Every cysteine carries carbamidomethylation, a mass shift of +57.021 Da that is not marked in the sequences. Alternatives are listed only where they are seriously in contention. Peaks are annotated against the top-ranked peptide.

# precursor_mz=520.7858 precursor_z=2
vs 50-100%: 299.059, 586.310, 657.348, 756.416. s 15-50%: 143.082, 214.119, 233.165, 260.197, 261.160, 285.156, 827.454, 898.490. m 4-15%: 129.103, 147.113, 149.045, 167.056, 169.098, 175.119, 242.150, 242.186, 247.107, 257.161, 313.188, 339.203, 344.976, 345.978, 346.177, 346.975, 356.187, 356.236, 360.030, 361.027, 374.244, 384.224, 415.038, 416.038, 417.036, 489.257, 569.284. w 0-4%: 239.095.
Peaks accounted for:
b2 143.082
AP internal 169.098
y1 175.119
b3 214.119
AAV internal 242.150
a4 257.161
b4 285.156
AAAV internal 313.188
AVAP internal 339.203
b5 384.224
y4 489.257
y5-17 569.284
y5 586.310
y6 657.348
y7 756.416
y8 827.454
y9 898.490
Ranking:
- AAAAVAPAWGR: confident
Calculated monoisotopic mass: 1039.5563 Da; Precursor error: +0.7 ppm; Intensity explained: 63%; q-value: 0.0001; Protein match: Uncharacterized protein LOC113506598 (LOC113506598, A0A7E5WYH3); Residues: 787-797; Protein's organism: Trichoplusia ni

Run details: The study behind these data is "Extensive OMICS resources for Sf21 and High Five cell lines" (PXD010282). Species in the dataset: Spodoptera frugiperda and Trichoplusia ni. Recorded for this sample: strain: High Five; material: cells; extract: tryptic peptides, high pH reversed-phase prefractionated; method: MaxQuant Andromeda peak list, HCD FTMS. Proteolytic enzyme: trypsin. Charge deconvolution was applied to those fragments whose charge was readable.